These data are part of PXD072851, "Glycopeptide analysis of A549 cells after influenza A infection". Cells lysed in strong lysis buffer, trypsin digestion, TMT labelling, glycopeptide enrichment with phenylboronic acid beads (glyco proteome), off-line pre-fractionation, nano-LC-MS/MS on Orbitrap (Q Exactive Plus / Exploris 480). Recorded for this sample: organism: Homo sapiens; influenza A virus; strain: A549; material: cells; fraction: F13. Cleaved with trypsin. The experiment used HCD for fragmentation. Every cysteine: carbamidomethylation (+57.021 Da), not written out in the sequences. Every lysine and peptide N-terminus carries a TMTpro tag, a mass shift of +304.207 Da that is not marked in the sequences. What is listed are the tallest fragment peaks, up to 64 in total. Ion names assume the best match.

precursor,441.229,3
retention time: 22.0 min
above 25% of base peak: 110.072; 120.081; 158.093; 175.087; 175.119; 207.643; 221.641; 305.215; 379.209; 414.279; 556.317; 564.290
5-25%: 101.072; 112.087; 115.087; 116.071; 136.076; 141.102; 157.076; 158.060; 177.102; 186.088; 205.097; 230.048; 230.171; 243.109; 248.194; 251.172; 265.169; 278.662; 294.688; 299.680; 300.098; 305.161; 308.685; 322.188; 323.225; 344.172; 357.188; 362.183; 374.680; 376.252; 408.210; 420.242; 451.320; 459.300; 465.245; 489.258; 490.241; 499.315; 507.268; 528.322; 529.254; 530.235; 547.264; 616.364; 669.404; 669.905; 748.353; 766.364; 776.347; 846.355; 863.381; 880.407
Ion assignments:
101.072  Imm-Q
110.072  Imm-H
112.087  Imm-R-NH3
120.081  Imm-F
158.093  y_1-NH3
175.119  y_1
177.102  internal GF-CO
186.088  internal GQ
205.097  internal GF
221.641  b_1 2+
243.109  internal GQG
278.662  b_2 2+
305.161  y_2-NH3
305.215  whole tag
322.188  y_2
362.183  y_3-NH3
379.209  y_3
408.210  b_4 2+
414.279  a_1
489.258  y_4-H2O
490.241  y_4-NH3
507.268  y_4
528.322  a_2
547.264  y_5-NH3
556.317  b_2
564.290  y_5
766.364  y_6
863.381  y_7-NH3
880.407  y_7
Proposed sequence: HNW(ox)GQGFR - probable
Mods: oxidation on W3
Elemental formula: C53[13C]7H85N17[15N]2O15
Theoretical neutral mass: 1320.6648 Da
Backbone bonds with an ion: 7 of 7
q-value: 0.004
Species: Homo sapiens
Observed mass: 1320.665 Da
Stretches of unproven order: none